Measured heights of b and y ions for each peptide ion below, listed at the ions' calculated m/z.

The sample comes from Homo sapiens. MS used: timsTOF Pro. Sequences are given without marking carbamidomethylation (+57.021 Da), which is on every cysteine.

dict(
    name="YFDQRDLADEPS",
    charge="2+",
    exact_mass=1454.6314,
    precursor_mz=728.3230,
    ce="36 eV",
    msms=[(311.139,999,"b(2)"),(332.145,757,"y(3)"),(825.353,295,"b(6)"),(938.437,227,"b(7)"),(1009.474,174,"b(8)"),(1124.501,401,"b(9)"),(1253.543,560,"b(10)")]
)

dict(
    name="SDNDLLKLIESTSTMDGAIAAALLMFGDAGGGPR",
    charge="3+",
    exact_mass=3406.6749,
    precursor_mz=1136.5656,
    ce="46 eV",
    msms=[(595.803,898,"y(12) 2+"),(686.322,999,"y(8)"),(833.390,304,"y(9)"),(1038.512,540,"b(20) 2+"),(1077.515,270,"y(11)"),(1166.091,236,"b(23) 2+"),(1332.673,614,"y(14)")]
)

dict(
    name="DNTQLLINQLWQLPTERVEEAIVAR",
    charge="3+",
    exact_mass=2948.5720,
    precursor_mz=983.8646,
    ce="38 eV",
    msms=[(331.125,323,"b(3)"),(459.183,589,"b(4)"),(521.804,999,"y(9) 2+"),(572.267,887,"b(5)"),(586.325,493,"y(10) 2+"),(658.388,498,"y(6)"),(685.352,406,"b(6)"),(685.375,448,"y(12) 2+"),(741.917,419,"y(13) 2+"),(798.436,589,"b(7)"),(805.947,311,"y(14) 2+"),(886.499,228,"y(8)"),(898.986,377,"y(15) 2+"),(955.528,373,"y(16) 2+"),(1019.558,303,"y(17) 2+"),(1040.537,245,"b(9)"),(1076.579,568,"y(18) 2+"),(1133.121,485,"y(19) 2+"),(1153.621,195,"b(10)"),(1189.663,365,"y(20) 2+"),(1246.205,220,"y(21) 2+"),(1360.758,315,"y(23) 2+")]
)

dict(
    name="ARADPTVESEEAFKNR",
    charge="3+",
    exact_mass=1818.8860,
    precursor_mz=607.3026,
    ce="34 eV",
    msms=[(289.162,608,"y(2)"),(414.210,434,"b(4)"),(417.257,565,"y(3)"),(490.743,633,"y(8) 2+"),(511.262,677,"b(5)"),(555.265,614,"y(9) 2+"),(564.325,521,"y(4)"),(612.310,527,"b(6)"),(635.362,168,"y(5)"),(711.378,999,"b(7)"),(764.405,168,"y(6)"),(840.421,589,"b(8)"),(893.448,341,"y(7)"),(927.453,565,"b(9)"),(980.480,354,"y(8)"),(1109.522,205,"y(9)"),(1256.575,341,"b(12)")]
)

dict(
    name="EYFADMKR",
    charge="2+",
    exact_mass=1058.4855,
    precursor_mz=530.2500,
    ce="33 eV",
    msms=[(293.113,396,"b(2)"),(303.214,547,"y(2)"),(434.254,312,"y(3)"),(549.281,430,"y(4)"),(620.318,999,"y(5)"),(767.387,698,"y(6)")]
)

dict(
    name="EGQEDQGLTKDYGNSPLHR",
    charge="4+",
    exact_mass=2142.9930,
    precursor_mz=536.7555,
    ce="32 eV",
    msms=[(261.661,144,"y(4) 2+"),(305.177,140,"y(5) 2+"),(312.178,161,"y(2)"),(390.709,280,"y(7) 2+"),(425.262,605,"y(3)"),(444.173,97,"b(4)"),(522.315,999,"y(4)"),(529.754,166,"y(9) 2+"),(559.199,53,"b(5)"),(593.802,171,"y(10) 2+"),(601.270,118,"b(11) 2+"),(609.347,130,"y(5)"),(644.326,179,"y(11) 2+"),(723.390,115,"y(6)"),(729.378,142,"y(13) 2+"),(744.279,46,"b(7)"),(768.334,68,"b(14) 2+"),(780.411,430,"y(7)"),(850.921,151,"y(15) 2+"),(915.442,108,"y(16) 2+"),(943.474,142,"y(8)"),(979.472,53,"y(17) 2+"),(1058.501,135,"y(9)"),(1186.596,100,"y(10)"),(1457.750,55,"y(13)")]
)

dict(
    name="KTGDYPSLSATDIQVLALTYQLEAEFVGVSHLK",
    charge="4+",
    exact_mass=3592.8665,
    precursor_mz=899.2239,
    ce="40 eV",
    msms=[(260.197,768,"y(2)"),(375.177,699,"b(7) 2+"),(397.256,755,"y(3)"),(402.198,685,"b(4)"),(475.235,699,"b(9) 2+"),(484.288,342,"y(4)"),(565.262,761,"b(5)"),(618.791,999,"b(12) 2+"),(640.378,608,"y(6)"),(675.333,713,"b(13) 2+"),(728.893,482,"y(13) 2+"),(739.362,740,"b(14) 2+"),(739.446,671,"y(7)"),(749.346,496,"b(7)"),(788.896,531,"b(15) 2+"),(810.425,678,"y(14) 2+"),(845.438,622,"b(16) 2+"),(860.949,622,"y(15) 2+"),(862.430,524,"b(8)"),(880.957,545,"b(17) 2+"),(886.515,587,"y(8)"),(917.491,440,"y(16) 2+"),(949.463,293,"b(9)"),(953.009,726,"y(17) 2+"),(1009.552,866,"y(18) 2+"),(1015.557,363,"y(9)"),(1020.500,265,"b(10)"),(1059.086,300,"y(19) 2+"),(1086.594,126,"y(10)"),(1121.547,210,"b(11)"),(1123.115,293,"y(20) 2+"),(1133.584,356,"b(21) 2+"),(1215.637,265,"y(11)"),(1236.574,412,"b(12)"),(1328.721,272,"y(12)"),(1349.658,468,"b(13)"),(1366.729,259,"y(25) 2+"),(1477.717,538,"b(14)")]
)

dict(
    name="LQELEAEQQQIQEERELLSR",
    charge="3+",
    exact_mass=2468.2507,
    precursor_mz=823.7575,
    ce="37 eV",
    msms=[(242.150,413,"b(2)"),(371.193,486,"b(3)"),(580.307,733,"y(9) 2+"),(636.849,253,"y(10) 2+"),(684.356,373,"b(6)"),(700.878,373,"y(11) 2+"),(828.937,999,"y(13) 2+"),(893.458,420,"y(14) 2+"),(928.977,546,"y(15) 2+"),(993.498,913,"y(16) 2+"),(1050.040,593,"y(17) 2+"),(1069.516,506,"b(9)"),(1114.561,559,"y(18) 2+"),(1178.591,393,"y(19) 2+"),(1197.575,140,"b(10)")]
)

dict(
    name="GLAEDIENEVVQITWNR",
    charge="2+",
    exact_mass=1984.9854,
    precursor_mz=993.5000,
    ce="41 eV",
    msms=[(289.162,230,"y(2)"),(475.241,829,"y(3)"),(486.219,451,"b(5)"),(576.289,996,"y(4)"),(599.304,824,"b(6)"),(689.373,679,"y(5)"),(728.346,171,"b(7)"),(817.432,999,"y(6)"),(842.389,156,"b(8)"),(916.500,292,"y(7)"),(971.432,283,"b(9)"),(1015.568,329,"y(8)"),(1070.500,226,"b(10)"),(1144.611,209,"y(9)"),(1169.568,235,"b(11)"),(1258.654,85,"y(10)"),(1297.627,103,"b(12)"),(1387.696,177,"y(11)"),(1410.711,150,"b(13)"),(1500.781,74,"y(12)"),(1511.759,184,"b(14)"),(1615.807,110,"y(13)")]
)

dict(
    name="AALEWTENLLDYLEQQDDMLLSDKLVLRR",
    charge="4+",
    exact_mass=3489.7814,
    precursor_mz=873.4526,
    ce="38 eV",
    msms=[(385.208,745,"b(4)"),(493.809,704,"y(8) 2+"),(543.373,491,"y(4)"),(550.351,729,"y(9) 2+"),(571.287,401,"b(5)"),(672.335,647,"b(6)"),(672.413,819,"y(11) 2+"),(729.927,836,"y(12) 2+"),(784.552,500,"y(6)"),(787.440,655,"y(13) 2+"),(851.469,753,"y(14) 2+"),(915.499,999,"y(15) 2+"),(980.020,901,"y(16) 2+"),(1028.505,74,"b(9)"),(1036.562,811,"y(17) 2+"),(1141.589,459,"b(10)"),(1175.607,557,"y(19) 2+"),(1256.616,90,"b(11)"),(1419.679,401,"b(12)"),(1701.932,74,"y(14)")]
)

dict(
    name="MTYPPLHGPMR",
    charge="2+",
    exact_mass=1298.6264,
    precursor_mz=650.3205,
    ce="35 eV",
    msms=[(460.234,999,"y(4)"),(597.293,718,"y(5)"),(807.429,978,"y(7)"),(840.407,697,"b(7)"),(904.482,853,"y(8)"),(994.482,385,"b(9)"),(1067.546,333,"y(9)"),(1125.522,614,"b(10)")]
)

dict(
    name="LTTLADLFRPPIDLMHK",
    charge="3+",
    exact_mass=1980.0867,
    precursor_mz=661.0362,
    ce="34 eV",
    msms=[(284.172,616,"y(2)"),(316.187,335,"b(3)"),(415.212,317,"y(3)"),(429.271,526,"b(4)"),(475.760,389,"y(8) 2+"),(500.308,407,"b(5)"),(528.296,532,"y(4)"),(627.345,616,"y(10) 2+"),(727.406,191,"b(13) 2+"),(741.400,586,"y(12) 2+"),(776.919,999,"y(13) 2+"),(833.461,311,"y(14) 2+"),(883.985,335,"y(15) 2+"),(934.509,461,"y(16) 2+"),(950.513,120,"y(8)"),(1031.588,138,"b(9)")]
)